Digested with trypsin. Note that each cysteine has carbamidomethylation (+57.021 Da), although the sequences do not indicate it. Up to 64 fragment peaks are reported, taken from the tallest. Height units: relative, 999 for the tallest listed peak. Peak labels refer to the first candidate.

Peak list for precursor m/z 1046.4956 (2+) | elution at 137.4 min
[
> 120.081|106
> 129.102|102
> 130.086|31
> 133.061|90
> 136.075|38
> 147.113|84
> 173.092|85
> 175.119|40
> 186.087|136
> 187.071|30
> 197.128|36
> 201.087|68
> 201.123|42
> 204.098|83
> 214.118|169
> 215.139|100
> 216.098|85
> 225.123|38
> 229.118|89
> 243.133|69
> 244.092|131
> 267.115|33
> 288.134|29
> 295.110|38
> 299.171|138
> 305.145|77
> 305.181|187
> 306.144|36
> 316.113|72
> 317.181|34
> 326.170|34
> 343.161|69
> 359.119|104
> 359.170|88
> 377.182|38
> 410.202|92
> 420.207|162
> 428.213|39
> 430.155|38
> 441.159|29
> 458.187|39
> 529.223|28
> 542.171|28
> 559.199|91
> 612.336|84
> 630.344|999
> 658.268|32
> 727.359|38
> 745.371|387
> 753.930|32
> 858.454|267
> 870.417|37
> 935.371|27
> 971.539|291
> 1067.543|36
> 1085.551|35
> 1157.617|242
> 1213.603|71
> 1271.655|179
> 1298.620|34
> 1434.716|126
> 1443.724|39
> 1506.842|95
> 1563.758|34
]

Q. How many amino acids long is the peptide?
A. 18 amino acid residues.

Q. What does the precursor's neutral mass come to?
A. Evaluating 2 × (m/z − 1.00728) gives 2090.977 Da.

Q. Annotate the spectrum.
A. y1 147.113 | y3 305.181 | y4 420.207 | y6 630.344 | y7 745.371 | y8 858.454 | y9 971.539 | y10 1157.617 | y11 1271.655 | y12 1434.716 | y13 1563.758 | b2 214.118 | b3 343.161 | b4 458.187 | b5 529.223 | b6 658.268 | b8 935.371 | y1-18 129.102 | y1-17 130.086 | y6-18 612.336 | y7-18 727.359 | b4-17 441.159 | int. AE-28 173.092 | int. N[Deamidated]A 187.071 | int. AE 201.087 | int. ID-28 201.123 | int. NE-28 216.098 | int. ID 229.118 | int. NE 244.092 | int. EN[Deamidated]A 316.113 | int. IDP 326.170 | int. NEN[Deamidated] 359.119 | int. NEN[Deamidated]A 430.155 | immonium Y 136.075

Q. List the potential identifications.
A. VNEN[Deamidated]AEYNWLIDPIDGTK
Chance of being right: 99%

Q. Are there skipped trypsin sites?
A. Zero missed sites.

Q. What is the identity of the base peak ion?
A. The signal at m/z 630.344 corresponds to y6, namely the last 6 residues (PIDGTK), charge 1+.

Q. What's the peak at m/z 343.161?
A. For m/z 343.161, the assignment is b3: the first 3 residues (VNE), charge 1+.